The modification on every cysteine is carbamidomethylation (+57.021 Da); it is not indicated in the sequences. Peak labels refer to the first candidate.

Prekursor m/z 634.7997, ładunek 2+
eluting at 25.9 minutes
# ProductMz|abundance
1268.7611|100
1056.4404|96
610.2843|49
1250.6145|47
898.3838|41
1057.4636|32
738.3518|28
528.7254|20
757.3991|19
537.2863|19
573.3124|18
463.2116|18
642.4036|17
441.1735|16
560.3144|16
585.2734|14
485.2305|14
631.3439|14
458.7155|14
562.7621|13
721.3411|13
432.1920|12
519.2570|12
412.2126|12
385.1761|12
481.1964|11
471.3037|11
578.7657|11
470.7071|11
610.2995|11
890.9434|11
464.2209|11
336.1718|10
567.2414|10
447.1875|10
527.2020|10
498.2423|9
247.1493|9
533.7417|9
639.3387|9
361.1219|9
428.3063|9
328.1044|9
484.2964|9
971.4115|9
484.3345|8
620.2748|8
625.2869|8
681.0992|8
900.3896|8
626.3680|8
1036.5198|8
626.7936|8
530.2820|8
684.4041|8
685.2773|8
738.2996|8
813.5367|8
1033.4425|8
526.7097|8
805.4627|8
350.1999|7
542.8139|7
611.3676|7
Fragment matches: 463.2116 [y3+], 610.2843 [y4+], 738.3518 [y5+], 898.3838 [y6+], 1056.4404 [y8+], 528.7254 [y8++], 585.2734 [y9++], 441.1735 [y6-NH3++], 432.1920 [internal-LSAC]
Peptide: VLSACQFCQR
Conf.: moderate, 75%
Not ruled out: nothing close

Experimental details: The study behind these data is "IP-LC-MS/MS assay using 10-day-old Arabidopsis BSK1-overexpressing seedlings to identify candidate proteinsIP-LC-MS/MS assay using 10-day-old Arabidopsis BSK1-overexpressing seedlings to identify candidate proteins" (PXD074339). The biological material was derived from Arabidopsis thaliana. Sample details: material: seedlings; time: 10 days; extract: anti-GFP immunoprecipitation. Proteins were cut into peptides with trypsin. MS2 spectra: CID, acquired on timsTOF Pro.